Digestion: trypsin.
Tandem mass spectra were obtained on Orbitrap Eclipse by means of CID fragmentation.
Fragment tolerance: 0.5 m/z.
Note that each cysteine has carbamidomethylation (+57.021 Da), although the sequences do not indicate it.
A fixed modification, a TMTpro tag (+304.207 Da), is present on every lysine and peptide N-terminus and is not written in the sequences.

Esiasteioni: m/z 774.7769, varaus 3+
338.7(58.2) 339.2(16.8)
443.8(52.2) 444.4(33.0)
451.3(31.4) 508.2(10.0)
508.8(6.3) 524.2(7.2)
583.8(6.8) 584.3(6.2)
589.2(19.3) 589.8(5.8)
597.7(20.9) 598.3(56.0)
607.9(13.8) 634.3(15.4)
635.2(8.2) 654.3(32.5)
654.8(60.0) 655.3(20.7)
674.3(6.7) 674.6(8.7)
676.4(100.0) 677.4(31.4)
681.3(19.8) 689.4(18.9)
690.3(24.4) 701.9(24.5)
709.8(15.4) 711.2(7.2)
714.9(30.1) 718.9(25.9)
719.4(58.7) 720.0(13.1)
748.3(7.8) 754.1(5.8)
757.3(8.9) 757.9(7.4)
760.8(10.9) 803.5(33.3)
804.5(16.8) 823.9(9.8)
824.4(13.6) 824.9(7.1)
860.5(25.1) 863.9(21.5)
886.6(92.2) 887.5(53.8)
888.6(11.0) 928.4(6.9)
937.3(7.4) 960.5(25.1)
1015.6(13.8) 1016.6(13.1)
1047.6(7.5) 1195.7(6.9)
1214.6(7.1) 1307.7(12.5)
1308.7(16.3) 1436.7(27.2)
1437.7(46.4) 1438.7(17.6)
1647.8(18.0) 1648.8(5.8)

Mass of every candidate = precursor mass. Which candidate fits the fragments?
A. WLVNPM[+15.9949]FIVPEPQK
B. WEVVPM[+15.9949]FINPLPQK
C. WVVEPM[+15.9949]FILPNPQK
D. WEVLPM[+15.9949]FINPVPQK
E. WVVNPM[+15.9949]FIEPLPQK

Final answer: E, WVVNPM[+15.9949]FIEPLPQK. The matched b and y ions number 3 for A, 7 for B, 6 for C, 4 for D and 13 for E.

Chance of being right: 0.99
Fragment ions: 451.3: y1 | 676.4: y3 | 338.7: y3^2 | 886.6: y5 | 443.8: y5^2 | 1015.6: y6 | 508.2: y6^2 | 760.8: y10^2 | 689.4: b3 | 803.5: b4 | 1047.6: b6 | 597.7: b7^2 | 1307.7: b8 | 654.8: b8^2 | 1436.7: b9 | 718.9: b9^2 | 824.4: b11^2 | 709.8: b9-H2O^2 | 677.4: y3 isotope | 804.5: b4 isotope | 887.5: y5 isotope